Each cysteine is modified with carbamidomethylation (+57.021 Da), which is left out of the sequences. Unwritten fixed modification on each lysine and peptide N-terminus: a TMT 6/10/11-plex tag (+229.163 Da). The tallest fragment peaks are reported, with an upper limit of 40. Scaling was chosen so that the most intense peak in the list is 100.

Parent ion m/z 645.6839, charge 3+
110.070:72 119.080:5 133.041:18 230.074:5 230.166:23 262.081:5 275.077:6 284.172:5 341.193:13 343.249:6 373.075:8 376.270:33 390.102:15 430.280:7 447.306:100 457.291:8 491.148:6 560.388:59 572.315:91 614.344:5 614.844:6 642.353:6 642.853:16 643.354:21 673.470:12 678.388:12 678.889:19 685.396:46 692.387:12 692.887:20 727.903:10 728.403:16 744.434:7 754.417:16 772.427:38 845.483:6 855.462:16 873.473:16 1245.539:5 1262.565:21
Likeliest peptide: LNDLSTCNDLIAK
Probability: 0.99
Mass error: -12.9 ppm
Bonds covered: 10 of 12
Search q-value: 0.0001
Protein: Oxysterol-binding protein 2 (Osbp2, Q5QNQ6)
Location: 311-323
Taxon: Mus musculus
Order not shown by the fragments: C7-D9
Peak assignments:
376.270  y1 +K
447.306  y2 +A
560.388  y3 +I
673.470  y4 +L
343.249  b1 +L
457.291  b2 +N
572.315  b3 +D
685.396  b4 +L
772.427  b5 +S
873.473  b6 +T
1262.565  b9 +CND
430.280  y2-NH3
754.417  b5-H2O
855.462  b6-H2O
1245.539  b9-NH3
744.434  a5
845.483  a6
230.074  internal-ND
262.081  internal-TC
275.077  internal-CN
390.102  internal-CND
491.148  internal-TCND
133.041  immonium C(cam)
230.166  cleaved tag

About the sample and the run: Sample species: Mus musculus. Digestion protease: trypsin. Fragmentation was carried out by HCD, with Orbitrap Exploris 240 as the instrument.